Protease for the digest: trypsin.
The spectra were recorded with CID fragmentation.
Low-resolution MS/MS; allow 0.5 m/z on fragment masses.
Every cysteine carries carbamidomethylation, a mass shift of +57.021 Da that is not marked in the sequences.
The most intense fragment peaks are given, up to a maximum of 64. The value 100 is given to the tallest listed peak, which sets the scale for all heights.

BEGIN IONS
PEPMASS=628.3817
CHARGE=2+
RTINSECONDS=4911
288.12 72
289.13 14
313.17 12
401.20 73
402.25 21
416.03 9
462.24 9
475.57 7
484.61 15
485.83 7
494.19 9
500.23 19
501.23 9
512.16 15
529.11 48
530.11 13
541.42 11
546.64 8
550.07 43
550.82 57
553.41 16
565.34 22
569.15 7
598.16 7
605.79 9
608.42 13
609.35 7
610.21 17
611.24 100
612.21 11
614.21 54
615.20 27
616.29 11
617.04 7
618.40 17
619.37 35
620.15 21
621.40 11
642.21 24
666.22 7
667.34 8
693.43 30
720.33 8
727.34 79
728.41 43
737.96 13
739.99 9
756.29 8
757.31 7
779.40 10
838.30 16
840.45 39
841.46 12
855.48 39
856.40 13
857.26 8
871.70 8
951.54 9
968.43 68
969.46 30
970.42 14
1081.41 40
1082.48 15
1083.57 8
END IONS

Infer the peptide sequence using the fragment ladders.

The neutral mass calculated from the precursor m/z 628.3817 and charge 2+ is 1254.749 Da.

y-ion ladder, read starting at the C-terminus, from H2O plus a proton (19.018):
y2 288.12: +269.10 = a gap that may be L/I + R (this step gives no order)
y3 401.20: +113.08 = L/I
y4 500.23: +99.03 = V
y5 614.21: +113.98 = N
y6 727.34: +113.13 = L/I
y7 840.45: +113.11 = L/I
Remainder from the last y ion to MH+: 415.31 = residues left unassigned

b series (read from the N-terminus; start 1.007, a proton):
b? 416.03: +415.02 = residues left unassigned
b? 529.11: +113.08 = L/I
b? 642.21: +113.10 = L/I
b? 756.29: +114.08 = N
b? 855.48: +99.19 = V
b? 1081.41: +225.93 = a gap that may be E + P, or L/I + L/I (this step gives no order)
Subtract the last b ion from the whole peptide (MH+, less water): 156.34 = R

Between the cleavages of b 1081.41 and y 288.12, by the precursor mass: 112.77 = L/I

Reading, N- to C-terminus: [415.02 Da]LLNVLLR (unresolved stretches are given as masses). Read L as L or I.

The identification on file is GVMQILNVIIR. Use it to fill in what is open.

Gap 415.02 -> GVMQ (415.189)
Calculated mass 1254.748 Da; observed 1254.749 Da.

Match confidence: 99%
Peaks accounted for:
ion	m/z
y2 +IR	288.12
y3 +I	401.20
y4 +V	500.23
y5 +N	614.21
y6 +L	727.34
y7 +I	840.45
y9++ +MQ	550.07
b4	416.03
b5 +I	529.11
b6 +L	642.21
b7 +N	756.29
b8 +V	855.48
b10 +II	1081.41
b5-NH3	512.16
b8-NH3	838.30
y8 or b9	968.43
p-H2O++	619.37
y3 iso1	402.25
b5 iso1	530.11
y5 iso1	615.20
y6 iso1	728.41
y7 iso1	841.46
b8 iso1	856.40